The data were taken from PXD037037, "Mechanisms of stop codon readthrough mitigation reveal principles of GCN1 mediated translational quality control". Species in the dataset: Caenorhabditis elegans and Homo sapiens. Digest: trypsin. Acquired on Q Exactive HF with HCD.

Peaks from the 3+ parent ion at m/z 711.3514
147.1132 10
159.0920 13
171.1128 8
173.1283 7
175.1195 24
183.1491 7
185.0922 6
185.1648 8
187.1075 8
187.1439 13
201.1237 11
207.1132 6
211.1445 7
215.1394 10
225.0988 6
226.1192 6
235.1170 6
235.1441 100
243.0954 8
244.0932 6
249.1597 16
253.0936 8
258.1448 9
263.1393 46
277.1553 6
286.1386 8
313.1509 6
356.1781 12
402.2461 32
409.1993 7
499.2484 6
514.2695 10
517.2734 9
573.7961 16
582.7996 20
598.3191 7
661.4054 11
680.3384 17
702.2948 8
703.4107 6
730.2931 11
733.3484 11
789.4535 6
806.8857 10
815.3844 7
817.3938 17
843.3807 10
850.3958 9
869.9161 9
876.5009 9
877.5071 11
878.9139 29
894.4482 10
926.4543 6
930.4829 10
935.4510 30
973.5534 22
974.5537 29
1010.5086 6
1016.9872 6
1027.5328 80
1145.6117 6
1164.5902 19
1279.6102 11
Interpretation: VYLGSFWDHPLHYDLNR
Probability: 99%
Precursor error: +2.3 ppm | Bonds covered: 15 of 16 | Observed mass: 2131.032 Da
Peak labels: y1 at 175.12, y3 at 402.25, y4 at 517.27, y5 at 680.34, y6 at 817.39, y6++ at 409.20, y7 at 930.48, y8 at 1027.53, y8++ at 514.27, y9 at 1164.59, y9++ at 582.80, y10 at 1279.61, y11++ at 733.35, y12++ at 806.89, y13++ at 850.40, y14++ at 878.91, y15++ at 935.45, y16++ at 1016.99, b2 at 263.14, y8-NH3 at 1010.51, y9-H2O++ at 573.80, y14-H2O++ at 869.92, y15-H2O++ at 926.45, a2 at 235.14, LG internal at 171.11, PL-CO internal at 183.15, PL internal at 211.14, DH-CO internal at 225.10, HP internal at 235.12, YL-CO internal at 249.16, DH internal at 253.09, LGS internal at 258.14, YL internal at 277.16, imm W at 159.09